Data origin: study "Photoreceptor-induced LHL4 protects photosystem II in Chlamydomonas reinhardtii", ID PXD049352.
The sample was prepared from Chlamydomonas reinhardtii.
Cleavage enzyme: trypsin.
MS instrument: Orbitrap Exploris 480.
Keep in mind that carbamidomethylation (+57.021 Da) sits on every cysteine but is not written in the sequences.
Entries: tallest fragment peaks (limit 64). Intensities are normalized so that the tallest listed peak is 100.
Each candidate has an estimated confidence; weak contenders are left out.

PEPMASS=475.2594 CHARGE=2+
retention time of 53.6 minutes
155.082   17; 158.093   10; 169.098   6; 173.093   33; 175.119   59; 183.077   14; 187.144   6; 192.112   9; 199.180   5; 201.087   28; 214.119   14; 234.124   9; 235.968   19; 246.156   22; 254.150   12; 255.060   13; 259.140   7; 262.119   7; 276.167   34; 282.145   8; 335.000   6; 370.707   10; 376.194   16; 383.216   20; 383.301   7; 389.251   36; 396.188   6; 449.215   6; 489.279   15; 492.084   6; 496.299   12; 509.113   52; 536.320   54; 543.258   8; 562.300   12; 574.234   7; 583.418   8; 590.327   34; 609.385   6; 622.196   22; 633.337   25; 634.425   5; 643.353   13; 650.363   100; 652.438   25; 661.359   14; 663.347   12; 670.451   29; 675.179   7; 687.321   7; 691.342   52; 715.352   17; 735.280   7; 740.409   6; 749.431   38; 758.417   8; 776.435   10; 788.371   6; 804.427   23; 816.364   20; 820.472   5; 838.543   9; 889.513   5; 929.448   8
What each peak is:
175.119 y(1) +R
276.167 y(2) +T
389.251 y(3) +L
536.320 y(4) +F
650.363 y(5) +N
749.431 y(6) +V
820.472 y(7) +A
201.087 b(2) +EA
158.093 y(1)-NH3
259.140 y(2)-NH3
633.337 y(5)-NH3
183.077 b(2)-H2O
282.145 b(3)-H2O
396.188 b(4)-H2O
543.258 b(5)-H2O
173.093 a(2)
214.119 int VN
234.124 int NF-CO
262.119 int NF
Shortlist:
* EAVNFLTR, very high, 99%
Modifications: none
Share of listed intensity explained: 44%
Backbone bonds with an ion: 7 of 7
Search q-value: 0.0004
Source protein: Letm1 RBD domain-containing protein (CHLRE_12g538700v5, A8IVB2)
Location: 648-655
Taxon: Chlamydomonas reinhardtii
Neutral mass: 948.504 Da
Order taken from the database: none